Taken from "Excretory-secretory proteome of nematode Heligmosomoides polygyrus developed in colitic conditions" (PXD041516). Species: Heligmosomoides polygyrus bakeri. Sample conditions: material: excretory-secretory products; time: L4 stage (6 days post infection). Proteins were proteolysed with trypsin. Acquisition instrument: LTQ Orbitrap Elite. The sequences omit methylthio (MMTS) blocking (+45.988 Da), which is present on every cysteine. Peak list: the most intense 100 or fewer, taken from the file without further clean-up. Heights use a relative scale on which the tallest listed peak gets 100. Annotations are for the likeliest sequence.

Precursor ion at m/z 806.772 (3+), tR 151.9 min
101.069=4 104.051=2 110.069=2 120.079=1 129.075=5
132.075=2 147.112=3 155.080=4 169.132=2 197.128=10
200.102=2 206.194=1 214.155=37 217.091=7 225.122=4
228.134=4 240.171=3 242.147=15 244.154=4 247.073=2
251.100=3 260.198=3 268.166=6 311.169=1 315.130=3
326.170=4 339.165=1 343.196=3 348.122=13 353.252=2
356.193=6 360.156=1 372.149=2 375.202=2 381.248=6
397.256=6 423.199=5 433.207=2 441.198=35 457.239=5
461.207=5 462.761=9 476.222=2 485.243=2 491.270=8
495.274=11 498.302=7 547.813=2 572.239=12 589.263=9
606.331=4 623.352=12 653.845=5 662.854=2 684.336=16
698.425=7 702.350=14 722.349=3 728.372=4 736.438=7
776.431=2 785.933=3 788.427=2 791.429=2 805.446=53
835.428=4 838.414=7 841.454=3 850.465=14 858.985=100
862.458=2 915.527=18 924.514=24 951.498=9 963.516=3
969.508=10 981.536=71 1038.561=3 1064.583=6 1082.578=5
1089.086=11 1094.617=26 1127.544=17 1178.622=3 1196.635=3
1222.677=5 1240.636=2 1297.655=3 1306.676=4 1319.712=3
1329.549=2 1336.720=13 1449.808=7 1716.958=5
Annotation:
101.07 → a1
104.05 → imm. M
110.07 → imm. H
147.11 → y1
155.08 → internal-PG
214.16 → a2
225.12 → b2-17
228.13 → internal-LN
242.15 → b2
247.07 → internal-DM
260.20 → y2
268.17 → internal-LPG
326.17 → b3-17
343.20 → b3
348.12 → internal-TDM
356.19 → internal-LNQ
360.16 → internal-DML
381.25 → internal-LPGI
397.26 → y3
441.20 → b4-17
461.21 → internal-ITDM
462.76 → y8(2+)
491.27 → y9(2+)
498.30 → y4
547.81 → y10(2+)
572.24 → b5-17
589.26 → b5
623.35 → internal-PGILNQ
684.34 → b6-18
698.43 → y6
702.35 → b6
838.41 → b8-18
850.47 → y16-17(2+)
858.99 → y16(2+)
915.53 → y17(2+)
924.51 → y8
951.50 → b9-18
963.52 → y9-18
969.51 → b9
981.54 → y9
1038.56 → y19(2+)
1064.58 → b10-18
1082.58 → b10
1089.09 → y20(2+)
1094.62 → y10
1178.62 → b11-18
1196.64 → b11
1222.68 → y11
1306.68 → b12-18
1336.72 → y12
1449.81 → y13
1716.96 → y16
Peptide: QITDMLPGILNQLGPESLTHLK (confidence 99%)
Chemical formula: C107H180N28O33S
Explained intensity: 75%
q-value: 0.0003
From protein: Transcription factor BTF3 (HPBE_LOCUS24748, A0A183GPX9)
Position in protein: 91-112
Organism: Heligmosomoides polygyrus
Precursor neutral mass: 2417.294 Da
Order not fixed by the main ion series: Q1-I2, D4-M5, P7-I9, P15-E16, S17-L18